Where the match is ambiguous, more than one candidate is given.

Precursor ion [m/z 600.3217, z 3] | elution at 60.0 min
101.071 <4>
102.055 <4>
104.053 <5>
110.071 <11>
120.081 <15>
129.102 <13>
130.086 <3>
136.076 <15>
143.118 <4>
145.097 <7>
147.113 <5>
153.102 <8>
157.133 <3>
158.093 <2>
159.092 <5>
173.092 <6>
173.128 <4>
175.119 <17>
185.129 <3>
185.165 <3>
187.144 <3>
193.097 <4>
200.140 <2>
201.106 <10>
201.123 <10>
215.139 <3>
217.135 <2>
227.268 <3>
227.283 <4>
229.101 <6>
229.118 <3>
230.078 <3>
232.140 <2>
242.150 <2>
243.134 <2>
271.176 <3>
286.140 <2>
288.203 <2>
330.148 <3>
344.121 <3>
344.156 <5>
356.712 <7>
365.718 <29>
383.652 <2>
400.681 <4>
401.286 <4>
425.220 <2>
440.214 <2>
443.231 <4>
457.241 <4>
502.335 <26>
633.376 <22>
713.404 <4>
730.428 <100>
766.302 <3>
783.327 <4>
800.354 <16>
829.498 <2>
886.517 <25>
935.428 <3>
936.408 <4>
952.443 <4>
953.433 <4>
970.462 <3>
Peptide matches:
1. TAGNLNNDIGVPMTLLR (99%)
PTMs: none; Molecular formula: C76H131N23O25S; Error: +1.4 ppm; Bond coverage: 12 of 16; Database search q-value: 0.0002; Termini: one end was not made by the enzyme
Identified fragments: 104.053 is immonium M, 145.097 is a2, 158.093 is y1-NH3, 173.092 is b2, 175.119 is y1, 187.144 is internal-TL-CO, 201.106 is internal-PM-CO, 201.123 is internal-DI-CO, 215.139 is internal-TL, 229.101 is internal-PM, 229.118 is internal-DI, 230.078 is internal-ND, 271.176 is y2-NH3, 286.140 is internal-DIG, 288.203 is y2, 330.148 is internal-PMT, 344.121 is internal-NND, 344.156 is b4, 356.712 is y6-H2O++, 365.718 is y6++, 401.286 is y3, 440.214 is b5-NH3, 443.231 is internal-PMTL, 457.241 is b5, 502.335 is y4, 633.376 is y5, 713.404 is y6-NH3, 730.428 is y6, 783.327 is b8-NH3, 800.354 is b8, 829.498 is y7, 886.517 is y8, 952.443 is b10-H2O, 953.433 is b10-NH3, 970.462 is b10

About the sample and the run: Digestion was done with trypsin. The peptide ions were fragmented by HCD.